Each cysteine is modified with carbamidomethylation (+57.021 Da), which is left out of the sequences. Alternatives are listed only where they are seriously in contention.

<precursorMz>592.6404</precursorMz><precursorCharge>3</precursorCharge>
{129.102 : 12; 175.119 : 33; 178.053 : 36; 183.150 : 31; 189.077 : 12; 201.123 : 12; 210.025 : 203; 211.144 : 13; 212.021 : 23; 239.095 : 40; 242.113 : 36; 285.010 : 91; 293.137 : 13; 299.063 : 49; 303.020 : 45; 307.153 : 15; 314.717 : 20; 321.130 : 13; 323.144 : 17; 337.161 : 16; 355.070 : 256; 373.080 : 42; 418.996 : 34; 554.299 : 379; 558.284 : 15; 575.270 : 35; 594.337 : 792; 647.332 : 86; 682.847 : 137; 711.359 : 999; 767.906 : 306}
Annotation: y1 = 175.119, y5++ = 314.717, y12++ = 647.332, y13++ = 682.847, y14++ = 711.359, y15++ = 767.906, b3 = 242.113, b7 = 554.299, int. PL-CO = 183.150, int. PL = 211.144
Suggested sequence: SGPLGAADGGYSDRALIR
Chance of being right: 0.90
Modifications: none | Precursor error: +1.8 ppm | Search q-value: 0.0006 | Source protein: Serine aminopeptidase S33 domain-containing protein (CHLRE_17g718600v5, A0A2K3CQ50) | Residues: 96-113 | Protein's organism: Chlamydomonas reinhardtii | Precursor neutral mass: 1774.899 Da | Residues the ladder does not order: S1-P3, D8-D13, R14-I17

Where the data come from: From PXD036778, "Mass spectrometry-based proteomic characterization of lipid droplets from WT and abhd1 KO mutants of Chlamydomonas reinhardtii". Taxonomy: Chlamydomonas reinhardtii. Lipid droplets isolated by sucrose gradient flotation from French-press lysed N-starved cells, detergent and salt washed, trypsin digested, nanoLC-MS/MS on Q Exactive HF, label-free. The sample: material: isolated lipid droplets; treatment: nitrogen starvation; genotype: abhd1-2 knockout. Enzyme used for proteolysis: trypsin. Data acquired on Q Exactive HF.